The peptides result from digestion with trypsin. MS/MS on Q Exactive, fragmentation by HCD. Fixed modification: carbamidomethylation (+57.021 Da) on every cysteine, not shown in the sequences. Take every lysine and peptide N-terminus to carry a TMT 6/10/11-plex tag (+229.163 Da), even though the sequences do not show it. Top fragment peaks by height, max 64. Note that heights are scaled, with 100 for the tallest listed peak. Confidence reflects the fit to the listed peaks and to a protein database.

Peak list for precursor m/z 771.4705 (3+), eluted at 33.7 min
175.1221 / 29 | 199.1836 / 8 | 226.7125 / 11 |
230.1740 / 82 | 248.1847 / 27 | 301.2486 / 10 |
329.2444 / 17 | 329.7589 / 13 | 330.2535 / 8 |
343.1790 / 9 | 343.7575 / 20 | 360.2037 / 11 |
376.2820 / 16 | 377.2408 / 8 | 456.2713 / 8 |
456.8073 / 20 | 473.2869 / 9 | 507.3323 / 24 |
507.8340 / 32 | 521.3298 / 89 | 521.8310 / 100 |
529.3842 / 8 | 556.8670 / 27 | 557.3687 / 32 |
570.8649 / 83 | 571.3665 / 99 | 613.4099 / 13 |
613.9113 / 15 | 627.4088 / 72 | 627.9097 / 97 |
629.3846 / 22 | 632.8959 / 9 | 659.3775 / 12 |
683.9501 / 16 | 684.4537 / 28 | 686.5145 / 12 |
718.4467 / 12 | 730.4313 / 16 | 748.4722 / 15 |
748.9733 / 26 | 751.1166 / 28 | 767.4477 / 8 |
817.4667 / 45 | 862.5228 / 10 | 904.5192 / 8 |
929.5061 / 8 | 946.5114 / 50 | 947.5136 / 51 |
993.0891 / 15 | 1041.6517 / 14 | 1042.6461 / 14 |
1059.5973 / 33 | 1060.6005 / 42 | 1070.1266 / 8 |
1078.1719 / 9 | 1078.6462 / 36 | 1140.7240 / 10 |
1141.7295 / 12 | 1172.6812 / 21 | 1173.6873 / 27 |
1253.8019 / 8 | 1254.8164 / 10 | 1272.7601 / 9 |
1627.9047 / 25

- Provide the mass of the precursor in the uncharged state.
  2311.390 Da, the result of (m/z minus 1.00728) times 3.

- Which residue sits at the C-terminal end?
  Residue: arginine (R).

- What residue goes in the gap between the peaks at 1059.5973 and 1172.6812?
  Gap of 113.0839 observed, consistent with residue mass 113.0841 for leucine or isoleucine (L/I).

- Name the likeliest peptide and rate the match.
  VKPEEVLIESTGVIGQR, 99%

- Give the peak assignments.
  175.12 y1, 230.17 cleaved tag, 301.25 a1, 329.24 b1, 330.25 b1 isotope, 343.18 y3-NH3, 343.76 b2 2+, 360.20 y3, 456.81 b4 2+, 473.29 y4, 521.33 b5 2+, 521.83 b5 2+ isotope, 570.86 b6 2+, 571.37 b6 2+ isotope, 627.41 b7 2+, 627.91 b7 2+ isotope, 629.38 y6, 683.95 b8 2+, 686.51 b2, 730.43 y7, 748.47 b9 2+, 748.97 b9 2+ isotope, 817.47 y8, 946.51 y9, 947.51 y9 isotope, 1041.65 b5, 1042.65 b5 isotope, 1059.60 y10, 1060.60 y10 isotope, 1140.72 b6, 1141.73 b6 isotope, 1172.68 y11, 1173.69 y11 isotope, 1253.80 b7, 1254.82 b7 isotope